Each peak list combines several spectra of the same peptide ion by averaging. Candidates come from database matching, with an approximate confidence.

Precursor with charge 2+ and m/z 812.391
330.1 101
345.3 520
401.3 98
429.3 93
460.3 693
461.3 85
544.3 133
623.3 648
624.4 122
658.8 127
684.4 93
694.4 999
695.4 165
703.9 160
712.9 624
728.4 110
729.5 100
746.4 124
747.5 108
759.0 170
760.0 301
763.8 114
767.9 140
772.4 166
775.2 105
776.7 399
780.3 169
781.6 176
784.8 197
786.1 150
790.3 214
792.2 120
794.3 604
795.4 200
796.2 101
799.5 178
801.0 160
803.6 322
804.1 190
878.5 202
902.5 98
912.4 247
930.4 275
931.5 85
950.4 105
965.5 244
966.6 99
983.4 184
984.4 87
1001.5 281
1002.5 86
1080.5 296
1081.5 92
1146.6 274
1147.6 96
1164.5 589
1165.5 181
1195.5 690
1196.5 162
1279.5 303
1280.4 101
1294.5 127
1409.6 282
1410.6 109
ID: LTDVDDSALAYDPTK [99%]
PTMs: none | Formula: C70H110N16O28 | Protein: Uncharacterized protein C594.02c (SPCC594.02c, O74505) | Location: 339-353 | Residues the ladder does not order: L1-T2, A8-L9, P13-K15
Ions assigned: b3 = 330.1 | y3 = 345.3 | a4 = 401.3 | b4 = 429.3 | y4 = 460.3 | y4 isotope = 461.3 | b5 = 544.3 | y5 = 623.3 | y5 isotope = 624.4 | y6 = 694.4 | y6 isotope = 695.4 | b7-18 = 728.4 | b7 = 746.4 | precursor-18^2+ = 803.6 | y8 = 878.5 | b9-18 = 912.4 | b9 = 930.4 | b9 isotope = 931.5 | y9 = 965.5 | y9 isotope = 966.6 | b10-18 = 983.4 | b10-18 isotope = 984.4 | b10 = 1001.5 | b10 isotope = 1002.5 | y10 = 1080.5 | y10 isotope = 1081.5 | b11-18 = 1146.6 | b11-18 isotope = 1147.6 | b11 = 1164.5 | b11 isotope = 1165.5 | y11 = 1195.5 | y11 isotope = 1196.5 | b12 = 1279.5 | b12 isotope = 1280.4 | y12 = 1294.5 | y13 = 1409.6 | y13 isotope = 1410.6

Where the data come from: In terms of species, the sample is from Schizosaccharomyces pombe. Ions fragmented via CID. Fragment masses are of low resolution, good to about 0.5 m/z.